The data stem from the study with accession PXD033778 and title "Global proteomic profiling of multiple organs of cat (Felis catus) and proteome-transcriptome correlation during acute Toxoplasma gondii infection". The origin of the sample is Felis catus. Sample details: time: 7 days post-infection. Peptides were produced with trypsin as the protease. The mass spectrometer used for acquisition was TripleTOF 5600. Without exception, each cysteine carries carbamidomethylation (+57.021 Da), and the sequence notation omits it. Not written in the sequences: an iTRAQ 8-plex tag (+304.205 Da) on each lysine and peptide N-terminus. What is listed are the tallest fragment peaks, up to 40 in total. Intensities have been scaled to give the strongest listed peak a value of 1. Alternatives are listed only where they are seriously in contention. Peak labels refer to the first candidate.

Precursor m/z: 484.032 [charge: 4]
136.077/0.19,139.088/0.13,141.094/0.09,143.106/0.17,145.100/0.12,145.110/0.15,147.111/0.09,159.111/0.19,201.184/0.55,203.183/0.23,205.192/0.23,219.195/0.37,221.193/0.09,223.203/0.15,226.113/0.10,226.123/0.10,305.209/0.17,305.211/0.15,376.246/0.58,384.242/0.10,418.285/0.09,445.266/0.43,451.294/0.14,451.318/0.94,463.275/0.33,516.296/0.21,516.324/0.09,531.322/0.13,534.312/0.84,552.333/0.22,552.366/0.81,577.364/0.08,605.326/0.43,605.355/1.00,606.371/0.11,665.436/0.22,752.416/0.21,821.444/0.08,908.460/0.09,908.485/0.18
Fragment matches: y1+ +K 451.318; y2+ +T 552.366; y3+ +I 665.436; b1+ +A 376.246; b2+ +S 463.275; b3+ +A 534.312; b4+ +A 605.355; b5+ +F 752.416; b2-H2O+ 445.266; b3-H2O+ 516.296; b6-H2O+ 821.444; b7-H2O+ 908.485; whole tag 305.209
Interpretation: ASAAFSSVGSVITK
Conf.: very high, 99%
Also possible: none in contention
PTMs: only the fixed ones | Monoisotopic mass: 1932.1142 Da | Explained intensity: 57% | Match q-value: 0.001 | Protein's organism: Felis catus | Observed mass: 1932.099 Da | Order not fixed by the main ion series: S6-V11